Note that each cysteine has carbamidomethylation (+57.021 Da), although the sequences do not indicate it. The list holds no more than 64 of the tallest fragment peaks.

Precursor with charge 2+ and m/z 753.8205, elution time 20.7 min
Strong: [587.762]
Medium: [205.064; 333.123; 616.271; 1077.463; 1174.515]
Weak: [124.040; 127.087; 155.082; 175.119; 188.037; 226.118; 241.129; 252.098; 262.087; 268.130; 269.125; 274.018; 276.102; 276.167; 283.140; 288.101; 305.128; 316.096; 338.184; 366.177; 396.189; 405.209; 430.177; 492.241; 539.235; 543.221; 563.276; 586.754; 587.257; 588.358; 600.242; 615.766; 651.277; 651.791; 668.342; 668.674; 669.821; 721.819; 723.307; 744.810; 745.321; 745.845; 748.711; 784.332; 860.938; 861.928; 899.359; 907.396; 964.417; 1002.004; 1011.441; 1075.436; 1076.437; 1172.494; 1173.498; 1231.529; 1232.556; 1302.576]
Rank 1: GM[Oxidation]AGPP[Oxidation]GP[Oxidation]ACASETR - 0.75
Precursor neutral mass: 1505.626 Da
Fragment ions: {"y1": 175.119, "y2": 276.167, "y3": 405.209, "y4": 492.241, "y5": 563.276, "y6": 723.307, "y8": 907.396, "y9": 964.417, "y10": 1077.463, "y10++": 539.235, "y11": 1174.515, "y11++": 587.762, "y12": 1231.529, "y12++": 616.271, "y13": 1302.576, "y13++": 651.791, "b2": 205.064, "b3": 276.102, "b4": 333.123, "b5": 430.177, "b6": 543.221, "b7": 600.242, "b9": 784.332, "b4-CH4SO": 269.125, "b5-CH4SO": 366.177, "a4": 305.128, "precursor-CH4SO++": 721.819, "precursor-H2O++": 744.810, "internal-GP-CO": 127.087, "internal-GP": 155.082, "internal-AGP": 226.118, "internal-GPP[Oxidation]": 268.130}

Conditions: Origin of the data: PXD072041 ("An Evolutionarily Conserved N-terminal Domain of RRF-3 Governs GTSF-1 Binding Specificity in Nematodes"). Species in the dataset: Caenorhabditis briggsae and Pristionchus pacificus. The study tests whether the nematode GTSF-1 binds the RNA-dependent RNA polymerase RRF-3, rather than PIWI, across nematode species, and maps the binding domain. Immunoprecipitation with mass spectrometry of GTSF-1 from gravid adult lysates of C. briggsae and P. pacificus was compared with rabbit IgG control pull-downs or gtsf-1 deletion animals, with 4 biological replicates. Recorded for this sample: material: whole animals (gravid adults); genotype: wild type; treatment: IgG control (rabbit IgG); time: adult; extract: immunoprecipitation. Digestion was done with trypsin. Fragment spectra were generated by HCD and measured on Q Exactive Plus.